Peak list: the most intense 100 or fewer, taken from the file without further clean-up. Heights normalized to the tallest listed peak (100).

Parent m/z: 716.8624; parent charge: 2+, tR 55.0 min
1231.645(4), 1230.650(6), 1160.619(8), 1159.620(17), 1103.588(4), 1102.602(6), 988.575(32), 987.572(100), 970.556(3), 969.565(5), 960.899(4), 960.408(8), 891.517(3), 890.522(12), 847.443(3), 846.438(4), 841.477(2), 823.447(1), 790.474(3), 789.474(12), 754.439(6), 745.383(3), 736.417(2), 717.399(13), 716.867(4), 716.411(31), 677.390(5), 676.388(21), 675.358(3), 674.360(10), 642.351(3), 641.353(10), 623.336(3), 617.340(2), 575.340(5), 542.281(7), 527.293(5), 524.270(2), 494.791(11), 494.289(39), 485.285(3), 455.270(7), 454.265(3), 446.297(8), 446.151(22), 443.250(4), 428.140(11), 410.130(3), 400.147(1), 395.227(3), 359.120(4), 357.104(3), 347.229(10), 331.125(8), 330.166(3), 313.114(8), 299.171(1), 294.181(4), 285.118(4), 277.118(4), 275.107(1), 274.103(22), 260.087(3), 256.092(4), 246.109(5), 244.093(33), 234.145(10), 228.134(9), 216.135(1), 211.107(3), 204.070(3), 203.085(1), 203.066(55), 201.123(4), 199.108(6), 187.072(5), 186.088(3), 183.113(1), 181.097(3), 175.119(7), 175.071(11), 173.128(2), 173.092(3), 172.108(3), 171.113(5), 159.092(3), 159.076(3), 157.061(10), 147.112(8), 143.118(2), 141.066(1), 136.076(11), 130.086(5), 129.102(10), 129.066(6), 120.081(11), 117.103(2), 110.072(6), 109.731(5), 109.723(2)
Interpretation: SDAGDPTITEVLSK
ID confidence: confident
PTMs: none
Molecular formula: C60H101N15O25
Precursor error: +0.7 ppm
Explained intensity: 73%
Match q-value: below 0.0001
Protein match: SRPBCC family protein (Pden_0024, A1AXZ7)
Taxon: Paracoccus denitrificans
Precursor neutral mass: 1431.710 Da
Order taken from the database: S1-D2
Labelled peaks: 987.57 (y9), 203.07 (b2), 494.29 (y9 2+), 244.09 (int. DAG), 988.58 (y9 M+1), 446.15 (b5), 274.10 (b3), 676.39 (y6), 1159.62 (y11), 890.52 (y8), 789.47 (y7), 428.14 (b5-H2O), 175.07 (a2), 494.79 (y9 2+ M+1), 129.10 (y1-H2O), 234.15 (y2), 347.23 (y3), 641.35 (int. PTITEV), 313.11 (b4-H2O), 331.13 (b4), 446.30 (y4), 1160.62 (y11 M+1), 147.11 (y1), 542.28 (int. PTITE), 1102.60 (y10), 129.07 (int. AG), 199.11 (int. PT), 1230.65 (y12), 969.57 (y9-H2O), 677.39 (y6 M+1), 575.34 (y5), 171.11 (int. PT-CO), 187.07 (int. DA), 246.11 (a3), 130.09 (y1-NH3), 359.12 (int. DAGD), 201.12 (int. LS), 716.87 (parent 2+), 256.09 (b3-H2O), 443.25 (int. ITEV), 1231.65 (y12 M+1), 485.29 (y9-H2O 2+), 891.52 (y8 M+1), 642.35 (int. PTITEV M+1), 181.10 (int. PT-H2O), 790.47 (y7 M+1), 330.17 (int. TEV), 159.08 (int. DA-CO), 204.07 (b2 M+1), 173.13 (int. LS-CO), 183.11 (int. LS-H2O), 216.14 (y2-H2O), 275.11 (b3 M+1)

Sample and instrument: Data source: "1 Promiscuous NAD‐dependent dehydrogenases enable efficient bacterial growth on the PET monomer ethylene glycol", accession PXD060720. Species sampled: Paracoccus denitrificans SD1. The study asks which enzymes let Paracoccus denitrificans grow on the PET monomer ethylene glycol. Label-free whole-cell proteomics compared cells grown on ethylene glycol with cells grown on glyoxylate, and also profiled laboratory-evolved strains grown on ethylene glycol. Proteins were proteolysed with trypsin. Fragmentation was carried out by HCD, with Orbitrap Exploris 480 as the instrument.